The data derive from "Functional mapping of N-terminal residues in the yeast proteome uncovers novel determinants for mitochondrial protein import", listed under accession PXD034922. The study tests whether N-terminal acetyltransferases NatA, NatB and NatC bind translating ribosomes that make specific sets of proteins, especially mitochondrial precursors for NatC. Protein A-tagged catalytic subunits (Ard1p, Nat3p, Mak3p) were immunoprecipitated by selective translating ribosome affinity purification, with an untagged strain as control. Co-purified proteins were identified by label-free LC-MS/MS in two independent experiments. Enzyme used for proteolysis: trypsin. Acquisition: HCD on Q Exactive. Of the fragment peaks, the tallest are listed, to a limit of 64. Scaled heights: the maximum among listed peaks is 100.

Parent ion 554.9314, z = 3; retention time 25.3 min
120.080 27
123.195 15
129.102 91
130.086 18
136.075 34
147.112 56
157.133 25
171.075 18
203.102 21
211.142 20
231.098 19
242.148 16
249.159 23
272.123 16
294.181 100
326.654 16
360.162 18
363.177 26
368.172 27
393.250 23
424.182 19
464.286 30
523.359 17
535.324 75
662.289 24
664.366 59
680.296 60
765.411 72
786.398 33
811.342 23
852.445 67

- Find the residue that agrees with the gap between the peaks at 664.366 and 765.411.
  Taking the difference yields 101.045, in agreement with threonine (T), residue mass 101.048.

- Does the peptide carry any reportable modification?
  Nope.

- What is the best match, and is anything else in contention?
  {"GPAHSETMSTEAAVFK": 0.99}

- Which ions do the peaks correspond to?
  immonium F (120.080) | y1-H2O (129.102) | y1-NH3 (130.086) | y1 (147.112) | internal ET-CO (203.102) | internal ET (231.098) | internal AAV (242.148) | internal EAA (272.123) | y2 (294.181) | b4 (363.177) | y3 (393.250) | y4 (464.286) | y5 (535.324) | b7-H2O (662.289) | y6 (664.366) | b7 (680.296) | y7 (765.411) | b8 (811.342) | y8 (852.445)

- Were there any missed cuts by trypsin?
  No.

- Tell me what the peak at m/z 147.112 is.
  The ion observed at m/z 147.112 is y1. It represents the last residue (K), charge 1+.

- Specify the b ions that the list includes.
  b4, b7 and b8.